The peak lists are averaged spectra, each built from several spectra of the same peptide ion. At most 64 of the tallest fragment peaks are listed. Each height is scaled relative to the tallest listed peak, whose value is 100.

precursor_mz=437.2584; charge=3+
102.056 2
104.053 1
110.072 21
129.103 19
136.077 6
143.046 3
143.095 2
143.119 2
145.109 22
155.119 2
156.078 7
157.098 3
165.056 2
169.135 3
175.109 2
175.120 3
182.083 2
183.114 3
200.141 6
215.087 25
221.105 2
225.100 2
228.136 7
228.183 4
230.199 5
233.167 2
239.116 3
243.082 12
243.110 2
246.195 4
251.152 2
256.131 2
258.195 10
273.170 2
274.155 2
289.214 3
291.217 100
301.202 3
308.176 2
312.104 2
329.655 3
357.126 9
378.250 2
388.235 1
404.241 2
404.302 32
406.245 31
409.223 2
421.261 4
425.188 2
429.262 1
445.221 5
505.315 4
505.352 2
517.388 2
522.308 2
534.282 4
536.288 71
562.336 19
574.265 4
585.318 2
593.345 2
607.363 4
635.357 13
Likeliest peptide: (+144.10)-LYDVLGVDK(+144.10)
Confidence: 99%
Molecular formula: C55[13C]6H100N12[15N]2O17
Theoretical neutral mass: 1308.7533 Da
Explained intensity: 59%
Backbone bonds with an ion: 8 of 8
Fragment ions: y1 +K(+144.10) 291.217, y2 +D 406.245, y3 +V 505.315, y4 +G 562.336, b1 +(+144.10)-L 258.195, b2 +Y 421.261, b3 +D 536.288, b4 +V 635.357, y2-18 388.235, a1 230.199, a4 607.363, internal-GV-28 129.103, internal-GV 157.098, imm. Y 136.077, cleaved tag 145.109

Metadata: The sample material stems from Plasmodium falciparum. Fragmentation technique: HCD.